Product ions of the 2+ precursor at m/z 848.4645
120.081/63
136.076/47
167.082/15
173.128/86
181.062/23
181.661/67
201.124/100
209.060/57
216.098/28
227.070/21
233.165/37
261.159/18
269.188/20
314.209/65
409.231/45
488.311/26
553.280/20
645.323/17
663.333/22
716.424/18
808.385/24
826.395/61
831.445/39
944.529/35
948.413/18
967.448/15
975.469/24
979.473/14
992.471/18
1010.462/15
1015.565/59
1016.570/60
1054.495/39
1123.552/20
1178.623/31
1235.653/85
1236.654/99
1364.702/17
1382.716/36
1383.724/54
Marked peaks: 120.081 [immonium F], 136.076 [immonium Y], 173.128 [a2], 201.124 [b2], 233.165 [internal LF-CO], 261.159 [internal LF], 314.209 [b3], 488.311 [y4], 716.424 [y6], 831.445 [y7], 944.529 [y8], 1015.565 [y9], 1016.570 [y9 isotope], 1178.623 [y10], 1235.653 [y11], 1236.654 [y11 isotope], 1364.702 [y12-H2O], 1382.716 [y12], 1383.724 [y12 isotope]
Sequence: SLLFGYALDEVDLLK
Conf.: confident
Modifications: none
Elemental formula: C80H126N16O24
Theoretical neutral mass: 1694.9131 Da
Error: +0.8 ppm
Share of listed intensity explained: 63%
Bonds covered: 9 of 14
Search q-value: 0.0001
Taxon: Mycobacterium tuberculosis
Observed mass: 1694.914 Da
Order taken from the database: S1-L2, E10-V11, D12-K15

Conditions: The sample was prepared from Mycobacterium tuberculosis H37Rv. The study uses induction of the ribosome-stalling toxin VapC4 in Mycobacterium tuberculosis to find newly synthesized proteins and help annotate open reading frames. A vapC4 expression plasmid was induced (or not) with anhydrotetracycline in a parental strain and a vapBC4 deletion strain, and nascent proteins were labelled and enriched. Proteins were cut into peptides with trypsin. Instrument used: Orbitrap Eclipse.